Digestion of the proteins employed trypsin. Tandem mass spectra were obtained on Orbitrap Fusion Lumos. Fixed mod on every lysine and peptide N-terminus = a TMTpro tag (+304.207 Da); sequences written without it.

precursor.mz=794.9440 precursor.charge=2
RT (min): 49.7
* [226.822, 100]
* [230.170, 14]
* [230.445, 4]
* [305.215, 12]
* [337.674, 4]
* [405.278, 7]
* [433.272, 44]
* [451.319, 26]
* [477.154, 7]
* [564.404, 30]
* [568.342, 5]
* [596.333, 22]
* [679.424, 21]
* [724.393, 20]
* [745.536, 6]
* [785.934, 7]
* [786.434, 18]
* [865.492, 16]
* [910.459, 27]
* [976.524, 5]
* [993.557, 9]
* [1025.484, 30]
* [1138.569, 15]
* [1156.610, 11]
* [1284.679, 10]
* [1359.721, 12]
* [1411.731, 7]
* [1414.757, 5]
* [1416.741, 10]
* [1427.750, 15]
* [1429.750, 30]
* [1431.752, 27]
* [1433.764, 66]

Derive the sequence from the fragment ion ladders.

Converting the precursor at m/z 794.9440 (2+) to neutral mass gives 1587.873 Da.

y-ion ladder, read starting at the C-terminus, from H2O plus a proton (19.018):
y1 451.319: +432.301 = K(+304.21)
y2 564.404: +113.085 = L/I
y3 679.424: +115.020 = D
y? 865.492: +186.068 = tentatively W, or A + D, or E + G, order unknown
y? 993.557: +128.065 = Q
y? 1156.610: +163.053 = Y
The last y ion falls 432.27 short of MH+, which corresponds to Q with the terminal +304.21

b series read N-terminus first; origin at a proton (1.007):
b1 433.272: +432.265 = Q with the terminal +304.21
b2 596.333: +163.061 = Y
b3 724.393: +128.060 = Q
b? 910.459: +186.066 = tentatively W, or A + D, or E + G, order unknown
b? 1025.484: +115.025 = D
b? 1138.569: +113.085 = L/I
Going from the last b ion to the whole peptide (MH+ minus water): 432.30 = K(+304.21)

Combined: QYQ[186.066]DLK. These steps give only the mass of each gap. Mass does not tell L from I, so L stands for either.

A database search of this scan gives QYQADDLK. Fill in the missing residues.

186.066: AD, 186.064 by calculation
The whole peptide comes to 1587.875 Da, against 1587.873 measured.

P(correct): 0.99
Matched peaks: 305.215: intact tag | 405.278: a1 | 433.272: b1 | 451.319: y1 | 564.404: y2 | 568.342: a2 | 596.333: b2 | 679.424: y3 | 724.393: b3 | 785.934: precursor-H2O(2+) | 786.434: precursor-NH3(2+) | 865.492: y5 | 910.459: b5 | 976.524: y6-NH3 | 993.557: y6 | 1025.484: b6 | 1138.569: b7 | 1156.610: y7